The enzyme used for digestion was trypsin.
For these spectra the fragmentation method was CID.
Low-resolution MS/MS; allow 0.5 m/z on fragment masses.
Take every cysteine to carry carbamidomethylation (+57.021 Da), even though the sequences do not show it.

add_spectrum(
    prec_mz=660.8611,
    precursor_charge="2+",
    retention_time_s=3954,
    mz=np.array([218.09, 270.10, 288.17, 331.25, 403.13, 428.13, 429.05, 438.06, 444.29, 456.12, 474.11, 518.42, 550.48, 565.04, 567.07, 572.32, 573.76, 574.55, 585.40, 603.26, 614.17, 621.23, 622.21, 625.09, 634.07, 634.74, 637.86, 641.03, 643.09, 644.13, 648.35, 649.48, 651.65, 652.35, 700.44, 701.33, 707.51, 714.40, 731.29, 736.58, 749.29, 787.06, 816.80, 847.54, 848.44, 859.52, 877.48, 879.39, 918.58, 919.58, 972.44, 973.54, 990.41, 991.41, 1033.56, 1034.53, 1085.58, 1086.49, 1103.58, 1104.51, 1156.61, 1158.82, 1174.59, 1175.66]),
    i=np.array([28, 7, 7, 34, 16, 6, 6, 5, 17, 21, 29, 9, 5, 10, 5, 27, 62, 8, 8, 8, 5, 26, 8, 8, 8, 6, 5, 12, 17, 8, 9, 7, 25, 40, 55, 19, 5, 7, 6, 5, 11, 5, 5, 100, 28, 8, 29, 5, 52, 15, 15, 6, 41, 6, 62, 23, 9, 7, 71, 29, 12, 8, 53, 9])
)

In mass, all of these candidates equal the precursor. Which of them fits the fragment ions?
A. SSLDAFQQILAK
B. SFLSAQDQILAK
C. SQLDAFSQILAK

Candidate A. Matched b and y ions per candidate: 18 for A, 12 for B and 9 for C.

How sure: 0.99
Fragment annotation:
218.09	y2
331.25	y3
444.29	y4
572.32	y5
700.44	y6
847.54	y7
918.58	y8
1033.56	y9
573.76	y10^2
288.17	b3
403.13	b4
474.11	b5
621.23	b6
749.29	b7
877.48	b8
990.41	b9
1103.58	b10
1174.59	b11
565.04	y10-H2O^2
270.10	b3-H2O
456.12	b5-H2O
603.26	b6-H2O
731.29	b7-H2O
859.52	b8-H2O
972.44	b9-H2O
1085.58	b10-H2O
1156.61	b11-H2O
651.65	precursor-H2O^2
622.21	b6 M+1
701.33	y6 M+1
848.44	y7 M+1
919.58	y8 M+1
991.41	b9 M+1
1034.53	y9 M+1
1104.51	b10 M+1
1175.66	b11 M+1